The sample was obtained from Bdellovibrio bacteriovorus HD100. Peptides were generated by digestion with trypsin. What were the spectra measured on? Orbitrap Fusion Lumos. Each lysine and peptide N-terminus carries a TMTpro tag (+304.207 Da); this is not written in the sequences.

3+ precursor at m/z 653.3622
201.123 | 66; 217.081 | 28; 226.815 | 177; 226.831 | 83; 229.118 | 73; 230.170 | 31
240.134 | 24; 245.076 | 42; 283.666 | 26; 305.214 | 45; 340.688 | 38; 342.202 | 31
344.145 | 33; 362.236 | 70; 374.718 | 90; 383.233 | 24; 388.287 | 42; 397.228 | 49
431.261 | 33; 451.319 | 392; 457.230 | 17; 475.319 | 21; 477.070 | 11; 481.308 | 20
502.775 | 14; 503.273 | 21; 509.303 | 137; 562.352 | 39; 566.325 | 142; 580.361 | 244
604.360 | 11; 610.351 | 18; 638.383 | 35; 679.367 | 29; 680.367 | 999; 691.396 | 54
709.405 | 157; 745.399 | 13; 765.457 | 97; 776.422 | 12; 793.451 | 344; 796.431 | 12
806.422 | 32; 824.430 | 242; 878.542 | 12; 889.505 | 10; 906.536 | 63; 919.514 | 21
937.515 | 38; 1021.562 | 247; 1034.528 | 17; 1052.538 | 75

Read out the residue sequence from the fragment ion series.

From precursor m/z 653.3622 and charge 3+, the neutral mass comes to 1957.065 Da.

y-ion series, C-terminus onward, starting at 19.018 (water plus a proton):
y1 451.319: +432.301 = K(+304.21)
y2 580.361: +129.042 = E
y3 709.405: +129.044 = E
y4 824.430: +115.025 = D
y5 937.515: +113.085 = L/I
y6 1052.538: +115.023 = D
Gap from the last y ion to MH+: 905.53 = a gap that this step does not resolve

b ladder as read from the N-terminus, with a proton (1.007) as the base:
b1 362.236: +361.229 = G with the terminal +304.21
b2 509.303: +147.067 = F
b3 566.325: +57.022 = G
b4 680.367: +114.042 = N
b5 793.451: +113.084 = L/I
b6 906.536: +113.085 = L/I
b7 1021.562: +115.026 = D

Match: GFGNILDIDEEK, calculated mass 1957.065 Da. The ladders do not distinguish L from I.

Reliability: high
Fragment matches: 451.319 y1 | 580.361 y2 | 709.405 y3 | 824.430 y4 | 937.515 y5 | 1052.538 y6 | 362.236 b1 | 509.303 b2 | 566.325 b3 | 680.367 b4 | 793.451 b5 | 906.536 b6 | 1021.562 b7 | 562.352 y2-H2O | 691.396 y3-H2O | 806.422 y4-H2O | 1034.528 y6-H2O | 776.422 b5-NH3 | 889.505 b6-NH3 | 481.308 a2 | 765.457 a5 | 878.542 a6 | 201.123 internal-LD-CO | 217.081 internal-DE-CO | 229.118 internal-LD | 245.076 internal-DE | 342.202 internal-ILD | 344.145 internal-DID | 457.230 internal-LDID | 305.214 cleaved tag